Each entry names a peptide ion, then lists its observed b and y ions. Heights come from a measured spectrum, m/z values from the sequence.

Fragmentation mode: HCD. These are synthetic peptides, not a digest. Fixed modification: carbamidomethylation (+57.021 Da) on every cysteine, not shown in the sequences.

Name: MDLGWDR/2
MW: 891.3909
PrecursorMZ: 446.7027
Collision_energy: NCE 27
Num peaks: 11
175.119 14 y1
247.075 64 b2
290.146 6 y2
323.669 6 y5(2+)
360.159 5 b3
417.180 1 b4
476.225 18 y3
533.247 98 y4
603.260 1 b5
646.331 100 y5
761.358 94 y6

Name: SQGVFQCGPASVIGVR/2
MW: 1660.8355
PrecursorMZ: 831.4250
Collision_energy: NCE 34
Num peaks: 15
175.119 73 y1
216.098 55 b2
273.119 79 b3
331.209 24 y3
372.188 10 b4
444.293 16 y4
543.361 12 y5
630.393 13 y6
701.430 3 y7
798.483 34 y8
855.505 81 y9
1015.535 100 y10
1143.594 75 y11
1290.662 88 y12
1446.752 16 y14

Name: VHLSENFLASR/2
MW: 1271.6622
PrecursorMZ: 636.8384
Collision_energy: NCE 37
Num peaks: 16
175.119 10 y1
237.135 89 b2
262.151 4 y2
333.188 5 y3
350.219 21 b3
437.251 1 b4
446.272 4 y4
587.304 12 y10(2+)
593.341 4 y5
680.336 1 b6
707.383 15 y6
827.405 1 b7
836.426 11 y7
923.458 86 y8
1036.542 100 y9
1173.601 1 y10

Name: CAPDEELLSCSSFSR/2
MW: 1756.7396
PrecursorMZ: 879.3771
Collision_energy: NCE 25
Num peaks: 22
175.119 2 y1
232.075 16 b2
262.151 3 y2
329.128 1 b3
409.219 3 y3
444.155 1 b4
496.251 3 y4
573.197 4 b5
583.283 6 y5
702.240 5 b6
743.314 9 y6
763.843 100 y13(2+)
799.362 3 y14(2+)
815.324 5 b7
830.346 34 y7
928.408 9 b8
943.430 21 y8
1056.514 12 y9
1185.557 9 y10
1314.599 3 y11
1429.626 2 y12
1526.679 27 y13